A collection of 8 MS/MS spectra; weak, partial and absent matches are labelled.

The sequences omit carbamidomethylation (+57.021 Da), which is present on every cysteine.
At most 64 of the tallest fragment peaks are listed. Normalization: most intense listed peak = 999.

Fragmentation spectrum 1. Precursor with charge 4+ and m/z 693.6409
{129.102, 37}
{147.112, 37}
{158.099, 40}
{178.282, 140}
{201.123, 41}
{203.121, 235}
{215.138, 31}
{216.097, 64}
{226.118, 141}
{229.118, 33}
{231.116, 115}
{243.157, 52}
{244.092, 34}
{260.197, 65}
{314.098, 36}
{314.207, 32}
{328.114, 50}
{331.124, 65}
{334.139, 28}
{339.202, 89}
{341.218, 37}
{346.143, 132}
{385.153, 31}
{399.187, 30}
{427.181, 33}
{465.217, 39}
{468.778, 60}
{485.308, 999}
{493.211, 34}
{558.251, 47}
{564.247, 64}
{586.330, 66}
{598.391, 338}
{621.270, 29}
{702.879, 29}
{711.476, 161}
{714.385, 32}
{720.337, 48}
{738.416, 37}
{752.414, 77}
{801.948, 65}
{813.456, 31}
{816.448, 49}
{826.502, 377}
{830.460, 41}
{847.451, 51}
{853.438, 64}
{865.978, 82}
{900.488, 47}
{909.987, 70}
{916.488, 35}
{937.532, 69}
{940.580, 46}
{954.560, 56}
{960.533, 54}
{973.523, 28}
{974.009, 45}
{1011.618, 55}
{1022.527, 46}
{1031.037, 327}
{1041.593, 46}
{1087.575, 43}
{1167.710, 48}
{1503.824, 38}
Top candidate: MVDFAGVKDKVTLVVGASQDIIPQLK (near certain, 99%)
Explained peaks: 129.102 is y1-H2O, 147.112 is y1, 201.123 is internal-VT, 203.121 is a2, 215.138 is internal-TL, 216.097 is internal-SQ, 226.118 is internal-PQ, 229.118 is internal-DI, 231.116 is b2, 243.157 is y4^2+, 244.092 is internal-QD, 260.197 is y2, 314.207 is internal-VTL, 331.124 is internal-SQD, 334.139 is internal-DFA, 339.202 is internal-IPQ, 346.143 is b3, 465.217 is a4, 468.778 is y8-H2O^2+, 485.308 is y4, 493.211 is b4, 564.247 is b5, 598.391 is y5, 621.270 is b6, 702.879 is b13^2+, 711.476 is y6, 720.337 is b7, 752.414 is b14^2+, 801.948 is b15^2+, 826.502 is y7, 830.460 is b16^2+, 865.978 is b17^2+, 900.488 is b18-H2O^2+, 937.532 is y8-NH3, 954.560 is y8, 973.523 is b19^2+, 1022.527 is b20-NH3^2+, 1031.037 is b20^2+, 1041.593 is y9, 1087.575 is b21^2+, 1503.824 is b14

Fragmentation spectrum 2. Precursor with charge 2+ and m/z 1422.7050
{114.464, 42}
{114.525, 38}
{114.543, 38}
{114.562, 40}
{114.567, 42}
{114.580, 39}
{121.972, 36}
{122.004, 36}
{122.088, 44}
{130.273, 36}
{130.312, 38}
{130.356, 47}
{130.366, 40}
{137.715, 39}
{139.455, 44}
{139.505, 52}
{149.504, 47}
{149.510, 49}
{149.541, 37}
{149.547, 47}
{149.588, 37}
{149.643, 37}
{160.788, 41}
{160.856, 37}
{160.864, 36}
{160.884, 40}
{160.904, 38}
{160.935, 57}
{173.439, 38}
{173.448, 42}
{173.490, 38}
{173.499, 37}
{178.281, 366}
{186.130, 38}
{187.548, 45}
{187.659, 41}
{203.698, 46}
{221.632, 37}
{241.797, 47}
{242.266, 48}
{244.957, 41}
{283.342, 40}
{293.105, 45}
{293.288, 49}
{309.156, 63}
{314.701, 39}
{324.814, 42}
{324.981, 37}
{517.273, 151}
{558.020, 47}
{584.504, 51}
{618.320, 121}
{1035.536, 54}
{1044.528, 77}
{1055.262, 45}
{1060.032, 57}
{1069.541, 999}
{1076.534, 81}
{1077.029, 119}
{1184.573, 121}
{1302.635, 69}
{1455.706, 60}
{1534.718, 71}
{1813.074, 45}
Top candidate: VAAPQTTLSSSSTSAATVDPPAWTPSASR (toss-up, 60%); else none of these (toss-up, 40%)
Explained peaks: 517.273 is y5, 618.320 is y6, 1069.541 is y10, 1184.573 is y11

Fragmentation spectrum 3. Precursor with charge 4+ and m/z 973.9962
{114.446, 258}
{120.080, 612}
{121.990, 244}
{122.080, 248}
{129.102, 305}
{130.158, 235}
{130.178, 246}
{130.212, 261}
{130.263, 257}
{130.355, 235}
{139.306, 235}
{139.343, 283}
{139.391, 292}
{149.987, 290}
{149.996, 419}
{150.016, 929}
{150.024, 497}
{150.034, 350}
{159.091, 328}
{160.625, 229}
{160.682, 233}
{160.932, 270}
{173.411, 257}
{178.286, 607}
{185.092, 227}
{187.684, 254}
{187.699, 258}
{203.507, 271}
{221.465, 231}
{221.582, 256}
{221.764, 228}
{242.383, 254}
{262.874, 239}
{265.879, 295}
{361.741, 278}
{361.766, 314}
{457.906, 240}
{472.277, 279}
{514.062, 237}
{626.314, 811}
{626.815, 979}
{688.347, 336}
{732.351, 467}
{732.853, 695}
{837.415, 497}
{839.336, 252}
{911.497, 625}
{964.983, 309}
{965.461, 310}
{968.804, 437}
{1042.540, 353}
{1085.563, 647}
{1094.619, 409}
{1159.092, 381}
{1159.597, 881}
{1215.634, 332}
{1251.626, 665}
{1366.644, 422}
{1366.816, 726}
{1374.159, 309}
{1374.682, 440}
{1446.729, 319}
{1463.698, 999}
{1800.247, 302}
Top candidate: WTLKEDPVLQVPTHVEEPAFLPDPNDGSLYTLGSK (toss-up, 60%); else none of these (toss-up, 40%)
Explained peaks: 120.080 is F immonium, 129.102 is y1-H2O, 159.091 is W immonium, 472.277 is internal-TLKE, 626.314 is y12^2+, 626.815 is y12^2+ isotope, 732.351 is y14^2+, 732.853 is y14^2+ isotope, 1085.563 is b19^2+, 1159.092 is b20^2+, 1159.597 is b20^2+ isotope, 1215.634 is b21^2+, 1251.626 is y12, 1366.644 is y13, 1463.698 is y14

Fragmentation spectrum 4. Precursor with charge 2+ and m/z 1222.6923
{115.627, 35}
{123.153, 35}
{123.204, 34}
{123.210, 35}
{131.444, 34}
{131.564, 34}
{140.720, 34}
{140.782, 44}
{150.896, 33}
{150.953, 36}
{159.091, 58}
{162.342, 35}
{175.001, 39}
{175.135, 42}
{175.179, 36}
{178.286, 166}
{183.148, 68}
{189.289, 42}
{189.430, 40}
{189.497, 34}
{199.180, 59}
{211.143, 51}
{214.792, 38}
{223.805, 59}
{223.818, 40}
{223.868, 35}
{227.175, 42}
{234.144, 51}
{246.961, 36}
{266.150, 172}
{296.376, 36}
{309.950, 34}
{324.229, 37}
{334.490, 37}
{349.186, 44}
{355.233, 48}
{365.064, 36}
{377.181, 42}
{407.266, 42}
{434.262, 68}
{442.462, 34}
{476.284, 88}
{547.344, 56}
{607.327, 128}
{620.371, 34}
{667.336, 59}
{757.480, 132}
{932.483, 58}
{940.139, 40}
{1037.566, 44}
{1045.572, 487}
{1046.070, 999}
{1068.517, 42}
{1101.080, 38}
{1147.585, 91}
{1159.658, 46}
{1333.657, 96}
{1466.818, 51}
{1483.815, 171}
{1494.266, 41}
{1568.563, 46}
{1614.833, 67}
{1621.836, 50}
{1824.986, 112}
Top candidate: LLQPPAPIMPLDTNWPLLTVSK (very likely, 90%)
Explained peaks: 159.091 is W immonium, 199.180 is a2, 227.175 is b2, 234.144 is y2, 266.150 is internal-PPA, 324.229 is internal-PLL, 355.233 is b3, 434.262 is y4, 476.284 is internal-PPAPI, 547.344 is y5, 607.327 is internal-PPAPIM, 620.371 is b6, 757.480 is y7, 1045.572 is y19^2+, 1046.070 is y19^2+ isotope, 1101.080 is y20-NH3^2+, 1483.815 is y13, 1824.986 is y16

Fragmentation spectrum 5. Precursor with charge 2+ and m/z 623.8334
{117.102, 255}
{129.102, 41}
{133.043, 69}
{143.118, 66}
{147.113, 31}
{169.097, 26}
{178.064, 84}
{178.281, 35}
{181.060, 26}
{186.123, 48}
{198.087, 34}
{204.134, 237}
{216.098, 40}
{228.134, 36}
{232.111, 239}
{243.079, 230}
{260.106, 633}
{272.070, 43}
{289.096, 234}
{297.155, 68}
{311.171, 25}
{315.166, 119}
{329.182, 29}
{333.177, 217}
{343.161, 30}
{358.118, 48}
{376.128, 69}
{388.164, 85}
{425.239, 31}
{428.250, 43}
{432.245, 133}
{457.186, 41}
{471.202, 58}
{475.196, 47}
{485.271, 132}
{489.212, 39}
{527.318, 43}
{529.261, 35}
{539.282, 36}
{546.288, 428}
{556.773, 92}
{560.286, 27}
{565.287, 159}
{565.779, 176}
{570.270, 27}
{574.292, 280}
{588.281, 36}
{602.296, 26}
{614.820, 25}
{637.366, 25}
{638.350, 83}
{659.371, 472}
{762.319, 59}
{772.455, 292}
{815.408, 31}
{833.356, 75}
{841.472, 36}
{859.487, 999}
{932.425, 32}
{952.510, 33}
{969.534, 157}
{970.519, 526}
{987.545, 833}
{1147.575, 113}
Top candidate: KGEAMALNEKR (very likely, 90%)
Explained peaks: 169.097 is b2-NH3, 186.123 is b2, 297.155 is b3-H2O, 315.166 is b3, 560.286 is a6, 570.270 is b6-H2O, 588.281 is b6, 815.408 is b8

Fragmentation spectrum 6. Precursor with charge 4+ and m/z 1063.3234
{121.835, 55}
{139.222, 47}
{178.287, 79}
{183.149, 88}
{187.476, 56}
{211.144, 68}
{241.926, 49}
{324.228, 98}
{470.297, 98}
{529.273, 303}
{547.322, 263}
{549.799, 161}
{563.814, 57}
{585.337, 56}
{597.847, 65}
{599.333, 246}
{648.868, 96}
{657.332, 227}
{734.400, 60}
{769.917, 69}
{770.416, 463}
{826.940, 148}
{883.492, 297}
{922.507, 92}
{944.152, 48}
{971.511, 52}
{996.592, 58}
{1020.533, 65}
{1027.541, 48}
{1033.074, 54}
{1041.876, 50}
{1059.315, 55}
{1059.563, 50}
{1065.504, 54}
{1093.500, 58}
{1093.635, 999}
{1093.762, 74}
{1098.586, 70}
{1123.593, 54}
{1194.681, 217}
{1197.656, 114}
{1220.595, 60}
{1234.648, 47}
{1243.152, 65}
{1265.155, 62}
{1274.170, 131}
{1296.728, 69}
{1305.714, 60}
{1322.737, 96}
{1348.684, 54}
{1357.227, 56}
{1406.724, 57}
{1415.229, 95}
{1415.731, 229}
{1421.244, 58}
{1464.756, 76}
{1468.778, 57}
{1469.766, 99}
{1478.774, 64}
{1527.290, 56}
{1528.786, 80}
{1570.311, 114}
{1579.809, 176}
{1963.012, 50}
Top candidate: RKGELESNLAVVNGANISVIQHESPADVQTPLIIQPEQR (very likely, 90%)
Explained peaks: 183.149 is internal-PL-CO, 211.144 is internal-PL, 324.228 is internal-PLI, 529.273 is y4, 547.322 is y9^2+, 549.799 is b10^2+, 597.847 is y10^2+, 599.333 is b11^2+, 648.868 is b12^2+, 657.332 is y5, 734.400 is b14^2+, 769.917 is b15^2+, 770.416 is y6, 826.940 is b16^2+, 883.492 is y7, 996.592 is y8, 1020.533 is y18-H2O^2+, 1033.074 is b20^2+, 1093.635 is y9, 1098.586 is b10, 1194.681 is y10, 1197.656 is b11, 1234.648 is y22-NH3^2+, 1243.152 is y22^2+, 1265.155 is b24-NH3^2+, 1296.728 is b12, 1305.714 is y11-NH3, 1322.737 is y11, 1406.724 is b27-NH3^2+, 1415.229 is b27^2+, 1415.731 is b27^2+ isotope, 1464.756 is b28^2+, 1527.290 is y28^2+, 1528.786 is b29^2+, 1570.311 is b30-H2O^2+

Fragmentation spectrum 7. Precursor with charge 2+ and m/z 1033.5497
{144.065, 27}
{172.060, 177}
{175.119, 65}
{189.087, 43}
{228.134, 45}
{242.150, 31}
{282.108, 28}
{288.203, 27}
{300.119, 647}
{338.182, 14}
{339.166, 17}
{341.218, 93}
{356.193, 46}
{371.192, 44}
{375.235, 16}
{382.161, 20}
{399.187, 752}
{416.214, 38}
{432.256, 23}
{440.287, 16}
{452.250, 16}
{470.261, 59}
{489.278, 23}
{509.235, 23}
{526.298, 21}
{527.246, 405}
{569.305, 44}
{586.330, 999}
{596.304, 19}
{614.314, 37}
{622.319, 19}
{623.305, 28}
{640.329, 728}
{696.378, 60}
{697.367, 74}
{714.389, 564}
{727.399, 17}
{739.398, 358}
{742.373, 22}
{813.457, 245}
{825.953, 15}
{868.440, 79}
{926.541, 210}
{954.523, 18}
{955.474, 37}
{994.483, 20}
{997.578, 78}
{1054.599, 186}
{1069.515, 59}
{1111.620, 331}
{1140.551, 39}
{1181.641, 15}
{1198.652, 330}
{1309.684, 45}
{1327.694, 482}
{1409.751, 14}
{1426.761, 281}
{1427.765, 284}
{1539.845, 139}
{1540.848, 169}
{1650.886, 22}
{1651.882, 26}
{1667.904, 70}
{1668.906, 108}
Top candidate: LQQTTQLIKEADEKHQR (very likely, 90%)
Explained peaks: 175.119 is y1, 242.150 is b2, 697.367 is y5, 739.398 is y12-NH3^2+, 813.457 is b7, 926.541 is b8, 994.483 is y8-H2O

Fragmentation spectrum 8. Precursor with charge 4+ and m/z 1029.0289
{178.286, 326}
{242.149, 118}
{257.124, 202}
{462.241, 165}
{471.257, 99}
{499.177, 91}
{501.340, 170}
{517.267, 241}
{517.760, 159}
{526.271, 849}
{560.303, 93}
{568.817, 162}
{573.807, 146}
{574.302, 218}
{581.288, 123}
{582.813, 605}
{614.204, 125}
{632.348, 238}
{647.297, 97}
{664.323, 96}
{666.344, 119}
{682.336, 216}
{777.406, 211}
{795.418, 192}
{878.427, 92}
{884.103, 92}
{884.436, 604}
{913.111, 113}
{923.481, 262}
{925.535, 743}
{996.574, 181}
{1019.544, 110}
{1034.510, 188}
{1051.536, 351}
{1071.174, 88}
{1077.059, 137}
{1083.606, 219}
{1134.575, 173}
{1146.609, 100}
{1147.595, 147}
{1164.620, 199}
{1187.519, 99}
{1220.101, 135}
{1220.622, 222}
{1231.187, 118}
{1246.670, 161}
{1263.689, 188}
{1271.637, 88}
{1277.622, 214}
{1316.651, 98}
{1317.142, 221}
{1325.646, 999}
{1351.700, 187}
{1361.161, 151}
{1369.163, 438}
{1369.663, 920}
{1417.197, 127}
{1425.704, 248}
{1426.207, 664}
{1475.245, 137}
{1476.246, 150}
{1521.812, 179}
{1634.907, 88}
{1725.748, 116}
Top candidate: QHALMTIQQLVLSPNGDDDMGTLLGLMHSAPPTELQLK (very likely, 90%)
Explained peaks: 242.149 is internal-IQ, 257.124 is internal-QQ, 462.241 is b8^2+, 471.257 is internal-TIQQ, 499.177 is internal-PNGDD, 501.340 is y4, 517.267 is b9-H2O^2+, 517.760 is b9-NH3^2+, 526.271 is b9^2+, 573.807 is b10-H2O^2+, 574.302 is b10-NH3^2+, 581.288 is b5, 582.813 is b10^2+, 614.204 is internal-PNGDDD, 632.348 is b11^2+, 664.323 is b6-H2O, 666.344 is internal-PPTELQ, 682.336 is b6, 777.406 is b7-H2O, 795.418 is b7, 884.103 is y25^3+, 913.111 is y26^3+, 923.481 is b8, 925.535 is y8, 996.574 is y9, 1034.510 is b9-NH3, 1051.536 is b9, 1083.606 is y10, 1146.609 is b10-H2O, 1147.595 is b10-NH3, 1164.620 is b10, 1220.101 is y23^2+, 1246.670 is b11-NH3, 1263.689 is b11, 1316.651 is b25-NH3^2+, 1317.142 is y25-NH3^2+, 1325.646 is y25^2+, 1351.700 is y12, 1369.163 is y26^2+, 1369.663 is y26^2+ isotope, 1417.197 is y27-NH3^2+, 1425.704 is y27^2+, 1426.207 is y27^2+ isotope, 1475.245 is y28^2+, 1521.812 is y14, 1634.907 is y15

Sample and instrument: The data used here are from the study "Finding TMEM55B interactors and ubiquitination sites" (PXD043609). Sample from Homo sapiens. Sample conditions: strain: U2OS; material: cells; genotype: overexpression of TMEM55B-GFP; extract: GFP immunoprecipitation, gel bands. The digestion used trypsin. Instrument: Orbitrap Fusion Lumos; fragmentation: HCD.